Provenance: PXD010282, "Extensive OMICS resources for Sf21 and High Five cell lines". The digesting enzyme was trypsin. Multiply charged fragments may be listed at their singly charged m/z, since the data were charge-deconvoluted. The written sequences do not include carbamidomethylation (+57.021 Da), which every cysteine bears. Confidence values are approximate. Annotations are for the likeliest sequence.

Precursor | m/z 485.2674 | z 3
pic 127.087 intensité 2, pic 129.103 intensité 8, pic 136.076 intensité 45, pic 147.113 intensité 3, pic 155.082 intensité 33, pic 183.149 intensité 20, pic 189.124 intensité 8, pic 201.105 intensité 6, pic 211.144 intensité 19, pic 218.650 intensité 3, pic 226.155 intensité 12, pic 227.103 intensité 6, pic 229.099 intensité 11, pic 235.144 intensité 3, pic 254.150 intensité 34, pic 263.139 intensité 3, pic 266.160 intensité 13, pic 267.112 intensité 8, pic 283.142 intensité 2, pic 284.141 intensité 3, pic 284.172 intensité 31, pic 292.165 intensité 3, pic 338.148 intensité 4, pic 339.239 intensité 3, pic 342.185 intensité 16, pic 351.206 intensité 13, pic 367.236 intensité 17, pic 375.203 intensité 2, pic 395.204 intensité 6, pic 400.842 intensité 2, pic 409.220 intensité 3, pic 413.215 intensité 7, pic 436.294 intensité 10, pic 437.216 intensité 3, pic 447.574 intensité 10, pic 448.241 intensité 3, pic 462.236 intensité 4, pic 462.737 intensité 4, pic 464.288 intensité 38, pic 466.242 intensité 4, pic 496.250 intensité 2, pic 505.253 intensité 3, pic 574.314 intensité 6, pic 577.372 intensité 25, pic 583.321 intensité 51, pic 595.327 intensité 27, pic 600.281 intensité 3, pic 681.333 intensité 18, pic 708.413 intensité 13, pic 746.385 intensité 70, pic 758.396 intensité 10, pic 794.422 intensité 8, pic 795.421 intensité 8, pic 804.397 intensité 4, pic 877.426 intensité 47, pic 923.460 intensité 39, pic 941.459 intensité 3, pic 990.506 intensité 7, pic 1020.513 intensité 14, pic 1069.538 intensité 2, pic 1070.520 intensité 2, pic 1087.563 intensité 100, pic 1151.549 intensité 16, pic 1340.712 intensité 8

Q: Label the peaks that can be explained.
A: 127.09 = int(PG-CO) | 129.10 = y1-H2O | 136.08 = imm(Y) | 147.11 = y1 | 155.08 = int(PG) | 183.15 = a2 | 211.14 = b2 | 235.14 = int(YV-CO) | 254.15 = int(PGV) | 263.14 = int(YV) | 266.16 = y2-H2O | 284.17 = y2 | 292.17 = y5(2+) | 338.15 = int(AEH) | 339.24 = a4 | 342.19 = int(PIM) | 351.21 = int(PGVP) | 367.24 = b4 | 395.20 = y3-H2O | 413.22 = y3 | 436.29 = a5 | 437.22 = int(VAEH) | 447.57 = y12(3+) | 464.29 = b5 | 466.24 = y4-H2O | 505.25 = int(PIMY) | 577.37 = b6 | 583.32 = y5 | 595.33 = int(PGVPIM) | 708.41 = b7 | 746.39 = y6 | 877.43 = y7 | 990.51 = y8 | 1087.56 = y9 | 1340.71 = y12

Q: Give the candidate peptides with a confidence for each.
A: IPGVPIMYVAEHK, 99%